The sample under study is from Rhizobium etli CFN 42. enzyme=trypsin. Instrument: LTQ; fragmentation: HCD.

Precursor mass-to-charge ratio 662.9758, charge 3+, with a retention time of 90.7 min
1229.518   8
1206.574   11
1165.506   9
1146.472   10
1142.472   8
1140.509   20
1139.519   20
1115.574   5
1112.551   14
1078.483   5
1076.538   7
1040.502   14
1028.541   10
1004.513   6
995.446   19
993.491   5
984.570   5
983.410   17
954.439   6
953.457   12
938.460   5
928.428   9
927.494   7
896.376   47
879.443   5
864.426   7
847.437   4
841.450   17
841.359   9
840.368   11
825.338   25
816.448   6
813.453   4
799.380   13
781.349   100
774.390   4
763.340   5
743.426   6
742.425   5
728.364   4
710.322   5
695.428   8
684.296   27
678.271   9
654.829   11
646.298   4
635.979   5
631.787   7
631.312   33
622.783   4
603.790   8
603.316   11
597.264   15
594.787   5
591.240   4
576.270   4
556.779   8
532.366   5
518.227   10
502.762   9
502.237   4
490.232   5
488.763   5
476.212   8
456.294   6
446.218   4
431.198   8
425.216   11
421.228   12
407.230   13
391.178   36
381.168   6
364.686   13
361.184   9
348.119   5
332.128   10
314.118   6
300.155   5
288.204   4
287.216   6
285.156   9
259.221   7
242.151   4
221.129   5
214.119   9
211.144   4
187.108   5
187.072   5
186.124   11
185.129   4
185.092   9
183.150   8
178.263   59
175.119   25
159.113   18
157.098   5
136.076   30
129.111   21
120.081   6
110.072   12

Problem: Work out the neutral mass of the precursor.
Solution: 1985.906 Da. Working: subtract the proton mass 1.00728 from the m/z, then multiply by 3.

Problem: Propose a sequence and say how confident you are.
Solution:
#1 GWHHLPLYSDPSGDYSR 0.99

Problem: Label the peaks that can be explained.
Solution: H immonium = 110.072; Y immonium = 136.076; internal PS-28 = 157.098; y(1) = 175.119; internal LP-28 = 183.150; internal PS = 185.092; internal LP = 211.144; b(6)^2+ = 364.686; b(3) = 381.168; y(7)^2+ = 391.178; b(7)^2+ = 421.228; y(3) = 425.216; a(4) = 490.232; b(8)^2+ = 502.762; b(4) = 518.227; internal PLYSD = 576.270; b(10)-18^2+ = 594.787; y(5) = 597.264; a(5) = 603.316; b(10)^2+ = 603.790; b(5) = 631.312; y(6) = 684.296; b(6) = 728.364; y(7)-18 = 763.340; y(7) = 781.349; a(7) = 813.453; b(7) = 841.450; y(8) = 896.376; y(9) = 983.410; b(8) = 1004.513; y(10) = 1146.472; b(10) = 1206.574

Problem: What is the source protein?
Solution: Hypothetical conserved protein (RHE_PE00067, Q2K062), residues 143 to 159.